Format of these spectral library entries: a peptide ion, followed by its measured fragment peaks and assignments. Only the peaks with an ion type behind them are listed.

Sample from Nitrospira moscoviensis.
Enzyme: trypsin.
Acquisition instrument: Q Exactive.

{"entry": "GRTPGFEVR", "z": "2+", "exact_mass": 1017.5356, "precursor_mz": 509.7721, "peaks": {"72.081": [61, "immonium V"],"84.045": [30, "immonium E-H2O"],"158.093": [32, "y1-NH3"],"175.118": [100, "y1"],"197.103": [44, "b2-NH3"],"274.185": [77, "y2"],"616.311": [35, "b6"],"704.366": [74, "y6"],"745.357": [57, "b7"]}}
Probability correct: 98%